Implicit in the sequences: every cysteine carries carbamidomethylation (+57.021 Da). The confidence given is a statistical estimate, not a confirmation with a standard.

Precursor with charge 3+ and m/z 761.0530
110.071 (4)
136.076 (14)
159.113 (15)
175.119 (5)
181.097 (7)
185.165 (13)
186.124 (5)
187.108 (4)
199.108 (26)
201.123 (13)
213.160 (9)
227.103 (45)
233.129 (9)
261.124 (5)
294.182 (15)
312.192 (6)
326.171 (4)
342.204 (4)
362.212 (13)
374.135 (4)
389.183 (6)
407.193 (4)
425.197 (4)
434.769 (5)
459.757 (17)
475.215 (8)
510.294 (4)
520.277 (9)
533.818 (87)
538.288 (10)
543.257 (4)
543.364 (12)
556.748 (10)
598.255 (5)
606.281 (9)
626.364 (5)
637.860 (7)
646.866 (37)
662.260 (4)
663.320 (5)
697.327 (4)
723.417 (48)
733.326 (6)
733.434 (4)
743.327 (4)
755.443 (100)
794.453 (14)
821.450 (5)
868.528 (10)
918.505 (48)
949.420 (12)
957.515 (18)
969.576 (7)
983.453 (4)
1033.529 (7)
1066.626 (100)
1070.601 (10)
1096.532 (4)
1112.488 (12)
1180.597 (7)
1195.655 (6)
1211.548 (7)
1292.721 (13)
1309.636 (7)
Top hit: SHAEPPCLGYVLYAPPSAVPR - 0.90
Modified residues: only the fixed ones; Molecular formula: C104H157N27O29S; Calculated mass: 2280.1361 Da; Mass error: +0.5 ppm; Bond coverage: 9 of 20; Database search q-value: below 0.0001; Protein match: Acetyltransferase (Rv3916c, O53594); Location: 72-92; Neutral mass: 2280.137 Da
Fragment matches: y7+ = 723.42; y9+ = 957.52; immonium Y = 136.08; y8+ = 794.45; y7++ = 362.21; b9+ = 949.42; b10+ = 1112.49; y10+ = 1070.60; b10++ = 556.75; b11++ = 606.28; b9++ = 475.22; b11+ = 1211.55; y3++ = 186.12; y6+ = 626.36; y1+ = 175.12; immonium H = 110.07
Likely co-fragmented peptide: VIEFDPPTTLAYR, charge 2, m/z 761.40; its peaks: b2+ = 213.16; b3+ = 342.20; y7+ = 821.45; y8+ = 918.51; y9+ = 1033.53; y10+ = 1180.60; y11+ = 1309.64

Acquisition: Taxon: Mycobacterium tuberculosis H37Rv. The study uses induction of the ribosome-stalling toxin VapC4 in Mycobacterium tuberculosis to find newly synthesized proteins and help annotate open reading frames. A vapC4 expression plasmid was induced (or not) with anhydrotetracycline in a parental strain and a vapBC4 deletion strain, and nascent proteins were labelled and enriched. Proteolytic enzyme: trypsin. Data acquired on Orbitrap Eclipse.